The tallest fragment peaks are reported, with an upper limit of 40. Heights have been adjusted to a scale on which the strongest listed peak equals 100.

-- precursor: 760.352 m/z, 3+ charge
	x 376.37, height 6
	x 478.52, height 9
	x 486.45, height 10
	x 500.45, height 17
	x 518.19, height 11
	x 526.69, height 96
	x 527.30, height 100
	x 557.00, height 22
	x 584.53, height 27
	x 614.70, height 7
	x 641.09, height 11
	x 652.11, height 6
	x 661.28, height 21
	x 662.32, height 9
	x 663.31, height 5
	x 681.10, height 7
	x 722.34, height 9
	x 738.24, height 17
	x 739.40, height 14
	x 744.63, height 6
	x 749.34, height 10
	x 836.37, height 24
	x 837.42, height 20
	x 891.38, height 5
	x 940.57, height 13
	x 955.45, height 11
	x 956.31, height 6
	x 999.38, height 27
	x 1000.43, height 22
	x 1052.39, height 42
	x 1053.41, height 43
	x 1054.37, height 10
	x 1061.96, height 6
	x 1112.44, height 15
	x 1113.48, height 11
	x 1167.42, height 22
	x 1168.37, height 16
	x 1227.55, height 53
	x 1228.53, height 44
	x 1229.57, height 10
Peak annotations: y8-17^2 or y8-18^2 (518.19) | y8^2 (526.69) | b8^2 (557.00) | y9^2 (584.53) | b9^2 (614.70) | y10^2 (641.09) | b4 (722.34) | b6 (836.37) | y7 (955.45) | y7 isotope (956.31) | b7 (999.38) | y8 (1052.39) | b16^2 (1053.41) | b8 (1112.44) | b8 isotope (1113.48) | y9 (1167.42) | y9 isotope (1168.37) | b9 (1227.55) | b9 isotope (1228.53)
Possible sequences:
1) (+229.16)-FVMDGGYLDPPDNC(+125.05)PER (90%)
Elemental formula: C97[13C]4H148N23[15N]O32S2
Calculated monoisotopic mass: 2278.0237 Da
Source protein: Insulin receptor (Insr, P15208)
Protein's organism: Mus musculus
Observed mass: 2278.034 Da

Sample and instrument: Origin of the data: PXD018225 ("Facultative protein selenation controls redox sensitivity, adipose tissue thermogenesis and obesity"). Sample origin: Mus musculus. Protease: trypsin. Fragmentation was carried out by CID, with LTQ Orbitrap Velos as the instrument. Fragment m/z values are accurate only to about 0.5.